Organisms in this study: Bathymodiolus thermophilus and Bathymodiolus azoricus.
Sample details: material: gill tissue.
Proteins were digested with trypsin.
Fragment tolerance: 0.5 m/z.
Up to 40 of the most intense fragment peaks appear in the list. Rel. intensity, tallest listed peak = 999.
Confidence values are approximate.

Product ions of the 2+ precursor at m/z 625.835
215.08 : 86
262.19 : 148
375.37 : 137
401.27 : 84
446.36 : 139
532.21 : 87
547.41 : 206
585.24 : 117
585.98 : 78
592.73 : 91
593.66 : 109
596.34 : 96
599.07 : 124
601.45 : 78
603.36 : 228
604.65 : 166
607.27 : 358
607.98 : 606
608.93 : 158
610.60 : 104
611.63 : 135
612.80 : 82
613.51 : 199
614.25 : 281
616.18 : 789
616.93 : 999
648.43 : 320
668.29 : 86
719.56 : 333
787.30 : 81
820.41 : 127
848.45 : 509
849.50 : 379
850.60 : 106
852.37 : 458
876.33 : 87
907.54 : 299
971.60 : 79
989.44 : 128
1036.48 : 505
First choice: TLESTATTALSR - very high
Formula: C51H91N15O21
Theoretical neutral mass: 1249.6514 Da
Explained intensity: 42%
Bond coverage: 9 of 11
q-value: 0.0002
Interpreted peaks: 215.08 [b2]; 262.19 [y2]; 375.37 [y3]; 446.36 [y4]; 532.21 [b5]; 547.41 [y5]; 603.36 [b6]; 616.93 [parent-H2O(2+)]; 648.43 [y6]; 719.56 [y7]; 820.41 [y8]; 907.54 [y9]; 971.60 [b10-H2O]; 989.44 [b10]; 1036.48 [y10]